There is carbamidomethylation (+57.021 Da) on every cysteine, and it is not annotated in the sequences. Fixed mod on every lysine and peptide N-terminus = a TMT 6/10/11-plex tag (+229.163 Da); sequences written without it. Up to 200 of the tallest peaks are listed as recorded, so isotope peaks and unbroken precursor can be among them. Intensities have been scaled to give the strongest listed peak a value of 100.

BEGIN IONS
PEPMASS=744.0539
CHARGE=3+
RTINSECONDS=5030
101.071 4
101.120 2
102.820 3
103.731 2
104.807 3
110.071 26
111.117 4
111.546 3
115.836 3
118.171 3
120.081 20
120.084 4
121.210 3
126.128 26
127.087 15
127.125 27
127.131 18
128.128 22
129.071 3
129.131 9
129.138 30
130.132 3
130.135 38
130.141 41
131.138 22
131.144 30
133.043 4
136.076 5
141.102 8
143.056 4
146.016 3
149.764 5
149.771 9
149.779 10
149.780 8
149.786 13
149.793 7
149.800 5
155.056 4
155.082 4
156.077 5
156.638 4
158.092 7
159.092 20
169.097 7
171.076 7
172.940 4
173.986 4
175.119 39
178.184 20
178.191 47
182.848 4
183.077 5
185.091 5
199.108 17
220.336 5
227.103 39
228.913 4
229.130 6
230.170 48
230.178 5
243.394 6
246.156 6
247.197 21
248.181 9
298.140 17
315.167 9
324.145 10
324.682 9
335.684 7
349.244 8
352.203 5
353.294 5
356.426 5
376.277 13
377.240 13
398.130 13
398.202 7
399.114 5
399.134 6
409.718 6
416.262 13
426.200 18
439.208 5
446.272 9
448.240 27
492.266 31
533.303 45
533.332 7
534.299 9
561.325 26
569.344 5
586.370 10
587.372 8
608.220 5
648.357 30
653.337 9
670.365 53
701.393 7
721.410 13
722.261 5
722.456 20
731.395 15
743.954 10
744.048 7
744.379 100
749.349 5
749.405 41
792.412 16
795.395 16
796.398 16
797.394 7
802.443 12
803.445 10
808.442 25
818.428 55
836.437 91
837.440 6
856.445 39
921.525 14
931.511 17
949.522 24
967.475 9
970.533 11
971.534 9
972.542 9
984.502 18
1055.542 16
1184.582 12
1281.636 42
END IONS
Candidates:
#1 W[Dioxidation]LSTSIPEAQWHSSLAR (prob. 90%)
Mods: dioxidation on W1
Molecular formula: C97[13C]4H153N26[15N]O30
Theoretical neutral mass: 2229.1381 Da
Precursor mass error: +0.8 ppm
Explained intensity: 60%
From protein: Fatty acid synthase (FASN, P49327)
Protein positions: 712-728
Protein's organism: Homo sapiens
Labelled peaks: 175.119 = y1, 246.156 = y2, 446.272 = y4, 533.303 = y5, 670.365 = y6, 335.684 = y6 2+, 856.445 = y7, 984.502 = y8, 1055.542 = y9, 1184.582 = y10, 1281.636 = y11, 448.240 = b1, 561.325 = b2, 648.357 = b3, 749.405 = b4, 836.437 = b5, 949.522 = b6, 158.092 = y1-NH3, 229.130 = y2-NH3, 653.337 = y6-NH3, 967.475 = y8-NH3, 731.395 = b4-H2O, 818.428 = b5-H2O, 931.511 = b6-H2O, 533.332 = a2, 721.410 = a4, 808.442 = a5, 921.525 = a6, 199.108 = int(PE-CO), 227.103 = int(PE), 298.140 = int(PEA), 324.145 = int(WH), 426.200 = int(PEAQ), 101.071 = immonium Q, 110.071 = immonium H, 159.092 = immonium W, 230.170 = intact tag, 126.128 = reporter ion, 127.125 = reporter ion, 127.131 = reporter ion, 128.128 = reporter ion, 129.131 = reporter ion, 129.138 = reporter ion, 130.132 = reporter ion, 130.135 = reporter ion, 130.141 = reporter ion, 131.138 = reporter ion, 131.144 = reporter ion, 837.440 = b5 M+1

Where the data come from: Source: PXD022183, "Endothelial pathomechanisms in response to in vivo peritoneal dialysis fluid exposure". Origin (species): Homo sapiens. Proteins were subjected to digestion with trypsin. Spectra from Q Exactive, fragmentation method HCD.